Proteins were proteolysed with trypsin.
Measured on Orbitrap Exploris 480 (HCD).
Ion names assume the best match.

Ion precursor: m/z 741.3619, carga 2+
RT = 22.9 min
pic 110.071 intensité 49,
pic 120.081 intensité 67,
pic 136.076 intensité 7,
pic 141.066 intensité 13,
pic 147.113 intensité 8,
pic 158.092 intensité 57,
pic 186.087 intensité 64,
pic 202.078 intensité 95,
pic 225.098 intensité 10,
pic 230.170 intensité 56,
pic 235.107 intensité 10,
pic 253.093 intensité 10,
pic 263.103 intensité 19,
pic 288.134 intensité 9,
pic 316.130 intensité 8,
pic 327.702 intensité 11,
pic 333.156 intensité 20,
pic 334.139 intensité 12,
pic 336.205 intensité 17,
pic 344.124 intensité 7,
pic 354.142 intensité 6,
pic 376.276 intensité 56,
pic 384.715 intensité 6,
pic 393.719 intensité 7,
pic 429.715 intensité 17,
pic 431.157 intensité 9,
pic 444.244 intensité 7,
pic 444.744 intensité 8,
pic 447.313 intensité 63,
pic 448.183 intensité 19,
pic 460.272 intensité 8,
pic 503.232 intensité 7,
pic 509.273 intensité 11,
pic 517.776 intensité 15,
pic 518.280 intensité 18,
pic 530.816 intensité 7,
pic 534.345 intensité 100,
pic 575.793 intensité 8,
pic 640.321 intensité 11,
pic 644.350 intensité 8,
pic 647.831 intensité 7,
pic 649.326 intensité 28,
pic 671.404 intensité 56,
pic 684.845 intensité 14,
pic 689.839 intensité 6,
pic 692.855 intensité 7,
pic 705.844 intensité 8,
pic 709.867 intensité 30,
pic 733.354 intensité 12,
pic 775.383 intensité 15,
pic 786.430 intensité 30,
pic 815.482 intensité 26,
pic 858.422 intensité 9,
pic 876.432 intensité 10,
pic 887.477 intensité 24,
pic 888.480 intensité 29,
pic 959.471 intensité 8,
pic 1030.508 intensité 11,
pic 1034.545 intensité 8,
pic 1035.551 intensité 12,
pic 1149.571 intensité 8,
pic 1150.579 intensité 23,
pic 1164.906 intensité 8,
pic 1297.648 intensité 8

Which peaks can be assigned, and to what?
y1 376.276
y2 447.313
y3 534.345
y4 671.404
y5 786.430
y5²⁺ 393.719
y6 887.477
y6²⁺ 444.244
y7 1034.545
y7²⁺ 517.776
y8 1149.571
b2 186.087
b3 333.156
b4 448.183
y5-H2O²⁺ 384.715
b3-NH3 316.130
b4-NH3 431.157
a2 158.092
internal HS 225.098
internal FD-CO 235.107
internal DH 253.093
internal FD 263.103
internal AFD 334.139
internal TDH 354.142
imm H 110.071
imm F 120.081
cleaved tag 230.170
y6²⁺ iso1 444.744
y7²⁺ iso1 518.280

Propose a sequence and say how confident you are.
NAFDFTDHSAK[TMT6plex] (99%)

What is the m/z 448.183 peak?
mz=448.183; ion=b4; description=the first 4 residues (NAFD), charge 1+

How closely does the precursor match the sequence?
The mass error is -3.8 ppm, as the calculated m/z is 741.3648.